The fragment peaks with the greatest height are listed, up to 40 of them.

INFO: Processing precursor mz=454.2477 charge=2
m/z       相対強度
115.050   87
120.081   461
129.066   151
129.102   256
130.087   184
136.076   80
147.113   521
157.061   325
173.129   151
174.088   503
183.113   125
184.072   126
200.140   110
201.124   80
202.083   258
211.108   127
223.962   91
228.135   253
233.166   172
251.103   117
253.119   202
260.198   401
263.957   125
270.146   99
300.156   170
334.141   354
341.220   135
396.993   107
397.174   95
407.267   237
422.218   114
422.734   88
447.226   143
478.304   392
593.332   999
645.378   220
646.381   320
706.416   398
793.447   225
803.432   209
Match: NSLDAFLK
Confidence: near certain, 99%
Next best: none
PTMs: none
Elemental formula: C41H66N10O13
Theoretical neutral mass: 906.4811 Da
Mass error: -0.3 ppm
Intensity explained: 65%
Backbone bonds with an ion: 7 of 7
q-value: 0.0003
Protein: Osmiophilic body protein G377 (PBANKA_1463000, A0A509B231)
Annotation: immonium F = 120.081 | y1-H2O = 129.102 | y1-NH3 = 130.087 | y1 = 147.113 | internal SL-CO = 173.129 | a2 = 174.088 | internal SL-H2O = 183.113 | b2-H2O = 184.072 | internal SL = 201.124 | b2 = 202.083 | y2 = 260.198 | internal LDA = 300.156 | internal DAF = 334.141 | y3 = 407.267 | internal LDAF = 447.226 | y4 = 478.304 | y5 = 593.332 | y6 = 706.416 | y7 = 793.447

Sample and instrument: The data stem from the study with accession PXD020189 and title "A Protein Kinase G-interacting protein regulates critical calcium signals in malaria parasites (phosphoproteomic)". The sample comes from Plasmodium berghei ANKA. Sample details: strain: ANKA. Digestion of the proteins employed trypsin. Instrument: Orbitrap Fusion Lumos.